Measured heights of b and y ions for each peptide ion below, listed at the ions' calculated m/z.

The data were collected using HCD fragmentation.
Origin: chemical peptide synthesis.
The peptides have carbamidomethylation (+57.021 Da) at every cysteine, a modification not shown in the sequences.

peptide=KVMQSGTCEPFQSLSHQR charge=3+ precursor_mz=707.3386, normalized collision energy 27
175.12(121) y1
220.62(39) y3^2+
228.17(134) b2
303.18(186) y2
359.21(81) b3
364.20(80) y6^2+
428.23(155) y7^2+
440.24(170) y3
487.27(57) b4
511.23(44) b9^2+
527.27(533) y4
550.29(999) y9^2+
559.75(276) b10^2+
574.30(68) b5
633.29(46) b11^2+
640.35(235) y5
694.82(55) y11^2+
697.32(50) b12^2+
727.38(801) y6
732.37(141) b7
745.35(43) y12^2+
773.86(165) y13^2+
817.37(508) y14^2+
855.44(626) y7
881.40(200) y15^2+
892.40(169) b8
946.92(743) y16^2+
973.45(67) b17^2+
996.46(326) y17^2+
1002.51(170) y8
1021.44(848) b9
1099.56(603) y9
1265.57(127) b11

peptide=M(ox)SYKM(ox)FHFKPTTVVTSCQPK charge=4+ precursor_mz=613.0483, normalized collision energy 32
147.11(139) y1
235.07(70) b2
244.17(259) y2
360.67(76) y6^2+
372.22(48) y3
532.25(244) y4
577.29(60) b14^3+
619.29(440) y5
715.83(60) b11^2+
720.33(999) y6
766.36(147) b12^2+
815.89(219) b13^2+
819.40(393) y7
865.43(61) b14^2+
918.47(74) y8

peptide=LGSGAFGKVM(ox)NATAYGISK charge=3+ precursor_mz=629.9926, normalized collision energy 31
147.11(219) y1
171.11(776) b2
234.14(547) y2
258.14(237) b3
284.16(42) y5^2+
315.17(52) b4
347.23(78) y3
386.20(141) b5
404.25(325) y4
533.27(44) b6
536.26(41) y10^2+
539.77(22) b11^2+
567.31(423) y5
575.29(37) b12^2+
625.81(31) b13^2+
638.35(312) y6
649.84(98) y12^2+
678.35(770) y13^2+
739.40(600) y7
751.89(999) y14^2+
787.41(321) y15^2+
810.44(158) y8
815.92(431) y16^2+
859.43(486) y17^2+
887.94(830) y18^2+
924.48(164) y9
1071.51(145) y10
1170.58(133) y11
1355.70(31) y13

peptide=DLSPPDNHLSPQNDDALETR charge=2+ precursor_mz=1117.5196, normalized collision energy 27
175.12(59) y1
229.12(36) b2
276.17(74) y2
405.21(57) y3
589.33(114) y5
704.36(103) y6
805.38(109) y14^2+
876.38(96) b8
959.95(999) y17^2+
989.47(166) b9
1003.46(160) y18^2+
1060.01(110) y19^2+
1076.50(170) b10
1158.54(295) y10
1245.57(254) y11
1358.65(100) y12
1645.71(39) b15

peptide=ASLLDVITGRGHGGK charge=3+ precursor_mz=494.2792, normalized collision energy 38
131.08(214) y3^2+
147.11(235) y1
159.08(203) b2
204.13(92) y2
261.16(265) y3
272.16(74) b3
334.68(20) y7^2+
385.21(146) y8^2+
398.21(48) y4
441.75(348) y9^2+
455.24(61) y5
491.28(358) y10^2+
542.31(20) b11^2+
548.80(492) y11^2+
605.34(416) y12^2+
611.34(21) y6
661.88(58) y13^2+
668.36(319) y7
705.40(32) y14^2+
769.41(999) y8
813.47(11) b8
882.49(604) y9
981.56(141) y10
1096.59(227) y11
1209.67(33) y12

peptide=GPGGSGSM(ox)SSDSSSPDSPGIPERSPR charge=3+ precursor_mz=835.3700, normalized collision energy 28
155.08(153) b2
175.12(28) y1
212.10(95) b3
258.16(86) y4^2+
269.12(129) b4
272.17(41) y2
356.16(110) b5
371.20(144) y6^2+
413.18(46) b6
456.26(21) y8^2+
500.21(17) b7
504.78(153) y9^2+
515.30(30) y4
548.30(999) y10^2+
654.34(198) y12^2+
697.85(80) y13^2+
741.37(102) y14^2+
784.89(452) y15^2+
842.40(130) y16^2+
885.92(243) y17^2+
929.43(390) y18^2+
936.34(52) b11
1002.95(112) y19^2+
1046.47(108) y20^2+
1074.98(287) y21^2+
1095.59(98) y10
1118.49(148) y22^2+
1147.00(74) y23^2+
1175.51(343) y24^2+
1409.51(76) b16

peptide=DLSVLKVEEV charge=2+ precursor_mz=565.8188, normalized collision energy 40
118.09(269) y1
229.12(999) b2
247.13(51) y2
316.15(232) b3
376.17(30) y3
415.22(82) b4
475.24(25) y4
528.30(15) b5
603.33(174) y5
656.40(101) b6
716.42(148) y6
755.47(37) b7
815.49(24) y7
884.51(33) b8
902.52(45) y8
1013.55(5) b9

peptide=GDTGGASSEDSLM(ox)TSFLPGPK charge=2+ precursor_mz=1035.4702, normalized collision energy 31
244.17(113) y2
274.10(19) b3
301.19(105) y3
331.12(18) b4
388.15(46) b5
398.24(999) y4
459.18(82) b6
511.32(138) y5
546.22(40) b7
633.25(12) b8
658.39(83) y6
745.42(126) y7
762.29(19) b9
846.47(171) y8
993.51(130) y9
1106.59(72) y10
1193.62(118) y11
1308.65(146) y12
1437.69(64) y13
1524.73(93) y14
1611.76(113) y15
1682.79(12) y16

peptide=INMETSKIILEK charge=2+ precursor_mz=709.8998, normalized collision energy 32
147.11(429) y1
228.13(999) b2
276.16(224) y2
359.17(122) b3
389.24(287) y3
466.29(44) y8^2+
488.22(74) b4
502.32(213) y4
530.82(72) y9^2+
596.34(383) y10^2+
615.41(163) y5
653.36(641) y11^2+
743.50(75) y6
804.39(102) b7
830.53(178) y7
917.48(228) b8
931.58(515) y8
1030.56(140) b9
1060.62(367) y9
1143.64(51) b10
1191.67(424) y10
1305.71(83) y11

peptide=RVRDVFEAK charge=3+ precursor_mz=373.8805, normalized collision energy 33
147.11(245) y1
206.64(41) b3^2+
218.15(213) y2
247.63(6) y4^2+
256.18(21) b2
264.16(830) b4^2+
313.69(214) b5^2+
347.19(22) y3
387.22(424) b6^2+
412.28(11) b3
451.75(999) b7^2+
482.27(10) y8^2+
487.26(110) b8^2+
494.26(46) y4
527.30(20) b4
593.33(16) y5
626.37(15) b5
708.36(4) y6
773.44(24) b6
902.48(20) b7

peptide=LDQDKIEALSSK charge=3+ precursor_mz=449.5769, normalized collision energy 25
147.11(30) y1
217.63(8) y4^2+
229.12(157) b2
234.14(38) y2
253.15(4) y5^2+
300.65(3) b5^2+
317.67(2) y6^2+
321.18(93) y3
357.18(14) b3
357.20(2) b6^2+
374.22(9) y7^2+
421.72(16) b7^2+
434.26(49) y4
438.26(34) y8^2+
457.23(9) b8^2+
472.20(20) b4
495.78(93) y9^2+
505.30(110) y5
513.78(2) b9^2+
557.29(3) b10^2+
559.81(304) y10^2+
600.30(56) b5
600.81(6) b11^2+
617.32(999) y11^2+
634.34(112) y6
713.38(16) b6
747.42(47) y7
842.43(7) b7
875.52(13) y8
913.46(20) b8
990.55(18) y9
1026.55(1) b9

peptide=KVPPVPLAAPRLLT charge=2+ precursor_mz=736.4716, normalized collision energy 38
120.07(20) y1
228.17(17) b2
233.15(14) y2
325.22(26) b3
427.78(5) y8^2+
476.30(240) y9^2+
502.33(5) y4
521.34(12) b5
525.84(10) y10^2+
563.86(12) b11^2+
574.36(12) y11^2+
599.39(111) y5
618.40(10) b6
622.89(637) y12^2+
670.42(88) y6
741.46(238) y7
854.55(100) y8
951.60(999) y9
1050.67(104) y10
1147.72(238) y11
1244.77(132) y12
1343.84(7) y13

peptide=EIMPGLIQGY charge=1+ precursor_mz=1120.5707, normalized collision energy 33
182.08(60) y1
243.13(154) b2
367.16(157) y3
374.17(58) b3
480.25(76) y4
528.25(111) b5
641.33(237) b6
747.40(999) y7
754.42(86) b7
878.44(159) y8

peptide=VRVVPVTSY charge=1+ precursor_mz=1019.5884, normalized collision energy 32
355.25(206) b3
370.16(220) y3
454.31(427) b4
566.28(999) y5